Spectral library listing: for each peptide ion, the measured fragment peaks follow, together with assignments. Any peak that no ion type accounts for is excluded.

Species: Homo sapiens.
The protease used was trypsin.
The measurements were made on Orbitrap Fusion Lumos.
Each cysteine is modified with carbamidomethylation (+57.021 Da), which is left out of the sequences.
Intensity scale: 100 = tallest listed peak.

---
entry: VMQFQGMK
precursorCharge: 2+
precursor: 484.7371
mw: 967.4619
mz: [869.40,738.36,721.34,610.30,463.23,335.17,333.16,276.13,260.11,231.12,203.12,147.11,130.09,129.10,120.08,104.05,101.07]
intensity: [53,71,52,46,14,25,6,8,11,21,100,16,7,12,14,17,16]
label: ["y7","y6","y6-NH3","y5","y4","y3","internal FQG","internal QF","internal MQ","b2","a2","y1","y1-NH3","y1-H2O","immonium F","immonium M","immonium Q"]
Match probability: 99%

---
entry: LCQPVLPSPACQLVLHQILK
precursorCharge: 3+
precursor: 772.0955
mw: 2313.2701
mz: [1603.90,1419.81,1251.71,1012.59,957.55,957.05,858.98,850.55,802.45,751.47,710.41,638.40,501.35,402.18,310.21,289.10,274.12,260.19,246.13,197.13,185.09,169.13]
intensity: [60,33,17,19,54,35,27,28,86,29,68,28,15,28,35,42,100,12,27,68,11,43]
label: ["y14","y12","y10","y18-NH3 2+","y17 2+ iso1","y17 2+","y15 2+","y7","y14 2+","y6","y12 2+","y5","y4","b3","internal PVL","internal CQ","b2","y2","a2","internal PV","internal PS","internal PV-CO"]
Match probability: 99%

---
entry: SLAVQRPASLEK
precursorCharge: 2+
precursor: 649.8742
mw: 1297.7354
mz: [1152.64,1124.65,1098.62,1027.59,928.53,823.49,549.82,276.16,272.16,258.15,244.17,201.12,173.13,147.11,130.09,129.10]
intensity: [47,17,32,24,28,24,42,17,34,48,100,50,76,54,27,50]
label: ["b11","a11","y10","y9","y8","b8","y10 2+","y2","b3","y2-H2O","a3","b2","a2","y1","y1-NH3","y1-H2O"]
Match probability: 99%